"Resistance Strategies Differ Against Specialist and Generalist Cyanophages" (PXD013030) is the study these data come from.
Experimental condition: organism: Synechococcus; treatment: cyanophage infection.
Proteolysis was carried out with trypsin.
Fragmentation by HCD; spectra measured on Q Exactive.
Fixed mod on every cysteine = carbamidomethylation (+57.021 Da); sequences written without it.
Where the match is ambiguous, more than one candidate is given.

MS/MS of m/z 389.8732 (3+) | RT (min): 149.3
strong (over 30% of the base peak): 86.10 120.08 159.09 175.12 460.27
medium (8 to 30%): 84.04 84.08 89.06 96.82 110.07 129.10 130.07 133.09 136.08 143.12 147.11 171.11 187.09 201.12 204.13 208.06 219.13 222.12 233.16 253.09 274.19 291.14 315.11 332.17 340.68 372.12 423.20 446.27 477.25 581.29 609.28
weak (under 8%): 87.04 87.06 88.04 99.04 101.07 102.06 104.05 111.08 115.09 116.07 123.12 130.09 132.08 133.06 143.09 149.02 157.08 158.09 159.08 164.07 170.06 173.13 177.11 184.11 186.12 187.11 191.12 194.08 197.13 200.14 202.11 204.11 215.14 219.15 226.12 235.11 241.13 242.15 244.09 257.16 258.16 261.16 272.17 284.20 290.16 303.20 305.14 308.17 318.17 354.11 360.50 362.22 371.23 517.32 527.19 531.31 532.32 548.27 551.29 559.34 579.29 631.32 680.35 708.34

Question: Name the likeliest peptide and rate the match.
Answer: {"GLHDWVWVR": "99%"}

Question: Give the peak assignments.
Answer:
m/z 86.10: L/I immonium
m/z 88.04: D immonium
m/z 110.07: H immonium
m/z 143.12: a2
m/z 158.09: y1-NH3
m/z 159.09: W immonium
m/z 171.11: b2
m/z 175.12: y1
m/z 222.12: y3-NH3(2+)
m/z 257.16: y2-NH3
m/z 274.19: y2
m/z 290.16: b3-H2O
m/z 305.14: b5(2+)
m/z 308.17: b3
m/z 423.20: b4
m/z 460.27: y3
m/z 559.34: y4
m/z 581.29: a5
m/z 609.28: b5
m/z 680.35: a6
m/z 708.34: b6

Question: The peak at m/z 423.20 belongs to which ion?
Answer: The ion at m/z 423.20 is b4, corresponding to the first 4 residues (GLHD), charge 1+.

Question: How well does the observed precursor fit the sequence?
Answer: Error -0.6 ppm vs. calculated m/z 389.8734.

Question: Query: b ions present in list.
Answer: b2, b3, b4, b5 and b6.

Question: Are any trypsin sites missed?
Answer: Zero.